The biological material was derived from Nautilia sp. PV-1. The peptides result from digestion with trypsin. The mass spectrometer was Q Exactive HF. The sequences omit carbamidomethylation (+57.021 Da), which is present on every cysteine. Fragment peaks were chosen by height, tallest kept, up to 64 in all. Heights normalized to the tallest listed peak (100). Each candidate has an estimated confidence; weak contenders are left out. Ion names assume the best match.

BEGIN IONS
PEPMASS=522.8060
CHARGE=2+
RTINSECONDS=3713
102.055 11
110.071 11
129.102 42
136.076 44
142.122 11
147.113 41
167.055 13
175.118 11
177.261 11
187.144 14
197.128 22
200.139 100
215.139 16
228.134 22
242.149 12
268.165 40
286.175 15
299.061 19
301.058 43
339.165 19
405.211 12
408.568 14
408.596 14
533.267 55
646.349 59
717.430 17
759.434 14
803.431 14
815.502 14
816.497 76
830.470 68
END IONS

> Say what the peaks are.
* 147.113 = y1 +K
* 405.211 = y5
* 533.267 = y7 +GA
* 646.349 = y8 +I
* 759.434 = y9 +L
* 830.470 = y10 +A
* 215.139 = b2 +IT
* 286.175 = b3 +A
* 129.102 = y1-H2O
* 197.128 = b2-H2O
* 268.165 = b3-H2O
* 187.144 = a2
* 242.149 = IGA internal

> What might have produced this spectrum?
ITALIGASGGGK 99%

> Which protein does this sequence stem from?
Transporter (NAMH_1742, B9L6X8, Nautilia profundicola), residues 378 to 389.

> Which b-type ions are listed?
b2 and b3.